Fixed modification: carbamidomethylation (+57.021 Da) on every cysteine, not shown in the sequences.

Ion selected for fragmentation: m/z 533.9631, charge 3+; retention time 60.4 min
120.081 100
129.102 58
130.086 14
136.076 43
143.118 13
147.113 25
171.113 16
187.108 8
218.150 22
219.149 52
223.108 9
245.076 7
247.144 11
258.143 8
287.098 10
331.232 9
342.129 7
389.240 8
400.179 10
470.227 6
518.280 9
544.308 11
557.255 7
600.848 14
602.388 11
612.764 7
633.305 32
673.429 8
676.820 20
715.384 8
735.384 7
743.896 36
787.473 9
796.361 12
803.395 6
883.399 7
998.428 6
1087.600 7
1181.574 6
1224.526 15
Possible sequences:
- LGNDIGDKNASALIAK [0.99]
Modifications: none | Theoretical neutral mass: 1598.8628 Da | Mass error: +2.9 ppm | Cleavages seen: 10 of 15 | Species: Bacillus atrophaeus | Neutral mass: 1598.867 Da
Annotation: {"y1-H2O+": 129.102, "y1-NH3+": 130.086, "a2+": 143.118, "y1+": 147.113, "b2+": 171.113, "y2+": 218.150, "int. GND": 287.098, "y3+": 331.232, "b4+": 400.179, "y11++": 544.308, "y12++": 600.848, "y6+": 602.388, "y7+": 673.429, "y14++": 715.384, "y15-NH3++": 735.384, "y15++": 743.896, "y8+": 787.473, "y11+": 1087.600}
Likely also present: FVKPEDSYDELEK, charge 3, m/z 533.59; its peaks: b2+ 247.144, y3+ 389.240, y4+ 518.280, y5+ 633.305, b7+ 803.395, y7+ 883.399, y8+ 998.428, y10+ 1224.526

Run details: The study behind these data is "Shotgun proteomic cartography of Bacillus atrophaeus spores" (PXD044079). Organism(s): Bacillus atrophaeus ATCC 9372. Sample conditions: strain: ATCC 9372; material: spores; extract: SDS-PAGE single band, trypsin digest. The digest was prepared with trypsin. Acquired on Q Exactive HF.